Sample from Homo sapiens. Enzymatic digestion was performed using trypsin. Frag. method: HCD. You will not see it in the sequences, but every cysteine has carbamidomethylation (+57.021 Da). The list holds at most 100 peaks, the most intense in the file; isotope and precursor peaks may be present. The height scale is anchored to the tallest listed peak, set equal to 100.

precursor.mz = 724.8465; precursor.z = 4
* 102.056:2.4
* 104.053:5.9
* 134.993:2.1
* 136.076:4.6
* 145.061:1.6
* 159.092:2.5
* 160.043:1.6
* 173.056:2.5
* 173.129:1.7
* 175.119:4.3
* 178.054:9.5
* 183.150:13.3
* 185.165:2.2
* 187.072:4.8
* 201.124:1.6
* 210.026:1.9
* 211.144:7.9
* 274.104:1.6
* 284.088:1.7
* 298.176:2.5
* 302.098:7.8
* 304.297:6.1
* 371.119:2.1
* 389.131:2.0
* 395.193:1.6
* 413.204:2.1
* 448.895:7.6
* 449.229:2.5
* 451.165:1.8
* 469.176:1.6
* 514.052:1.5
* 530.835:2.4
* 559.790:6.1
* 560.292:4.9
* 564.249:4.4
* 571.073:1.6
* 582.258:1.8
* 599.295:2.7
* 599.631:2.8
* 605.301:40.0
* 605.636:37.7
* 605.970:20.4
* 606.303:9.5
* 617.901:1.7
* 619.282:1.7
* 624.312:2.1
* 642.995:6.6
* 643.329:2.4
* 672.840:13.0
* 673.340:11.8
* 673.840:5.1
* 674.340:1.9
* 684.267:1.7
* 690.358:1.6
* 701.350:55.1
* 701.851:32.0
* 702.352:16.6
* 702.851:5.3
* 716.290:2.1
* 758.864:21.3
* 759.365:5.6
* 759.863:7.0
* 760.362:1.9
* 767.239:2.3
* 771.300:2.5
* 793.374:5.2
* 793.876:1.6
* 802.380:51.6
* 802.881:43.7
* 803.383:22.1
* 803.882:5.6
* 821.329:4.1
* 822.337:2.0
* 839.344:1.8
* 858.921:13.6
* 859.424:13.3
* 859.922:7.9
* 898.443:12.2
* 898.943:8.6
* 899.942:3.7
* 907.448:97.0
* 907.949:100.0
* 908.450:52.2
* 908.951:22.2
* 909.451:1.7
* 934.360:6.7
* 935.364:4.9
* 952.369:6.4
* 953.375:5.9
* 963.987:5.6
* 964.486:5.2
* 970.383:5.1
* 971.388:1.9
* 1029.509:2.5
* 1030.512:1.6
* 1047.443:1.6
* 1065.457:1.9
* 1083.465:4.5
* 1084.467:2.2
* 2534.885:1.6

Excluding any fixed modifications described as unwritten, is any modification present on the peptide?
No, there is none to report.

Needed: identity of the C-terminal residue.
Arginine [R].

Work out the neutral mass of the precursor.
A neutral mass of 2895.357 Da follows from (m/z − 1.00728) × 4.

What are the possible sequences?
1) DGESLSYSMLPLSDGPEGSSSRPQMIR (99%)

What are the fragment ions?
907.949 = y(17)^2 iso1, 907.448 = y(17)^2, 701.350 = y(13)^2, 908.450 = y(17)^2 iso2, 802.380 = y(15)^2, 802.881 = y(15)^2 iso1, 605.301 = y(17)^3, 605.636 = y(17)^3 iso1, 701.851 = y(13)^2 iso1, 908.951 = y(17)^2 iso3, 803.383 = y(15)^2 iso2, 758.864 = y(14)^2, 605.970 = y(17)^3 iso2, 702.352 = y(13)^2 iso2, 858.921 = y(16)^2, 859.424 = y(16)^2 iso1, 183.150 = int LP-28, 672.840 = y(12)^2, 898.443 = y(17)-18^2, 673.340 = y(12)^2 iso1, 606.303 = y(17)^3 iso3, 898.943 = y(17)-18^2 iso1, 211.144 = int LP, 859.922 = y(16)^2 iso2, 302.098 = b(3), 448.895 = y(12)^3, 759.863 = y(14)^2 iso2, 642.995 = y(18)^3, 952.369 = b(9)-18, 559.790 = y(10)^2, 953.375 = b(9)-18 iso1, 104.053 = immonium M, 963.987 = y(18)^2, 803.882 = y(15)^2 iso3, 759.365 = y(14)^2 iso1, 702.851 = y(13)^2 iso3, 964.486 = y(18)^2 iso1, 793.374 = y(15)-18^2, 970.383 = b(9), 673.840 = y(12)^2 iso2, 560.292 = y(10)^2 iso1, 187.072 = int GE, 136.076 = immonium Y, 1083.465 = b(10), 175.119 = y(1), 821.329 = b(8)-18, 173.056 = b(2), 298.176 = int PLS, 449.229 = y(12)^3 iso1, 1029.509 = y(19)^2, 102.056 = immonium E, 643.329 = y(18)^3 iso1, 1084.467 = b(10) iso1, 371.119 = b(4)-18, 413.204 = int PLSD, 624.312 = y(11)^2, 389.131 = b(4), 822.337 = b(8)-18 iso1, 760.362 = y(14)^2 iso3, 674.340 = y(12)^2 iso3, 1065.457 = b(10)-18, 971.388 = b(9) iso1, 839.344 = b(8), 173.129 = int SL-28, 284.088 = b(3)-18, 469.176 = int SYSM, 793.876 = y(15)-18^2 iso1, 274.104 = a(3), 145.061 = a(2), 201.124 = int SL

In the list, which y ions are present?
y1, y10, y11, y12, y13, y14, y15, y16, y17, y18 and y19.

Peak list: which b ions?
b2, b3, b4, b8, b9 and b10.

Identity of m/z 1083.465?
The ion b(10) accounts for m/z 1083.465: the first 10 residues (DGESLSYSML), charge 1+.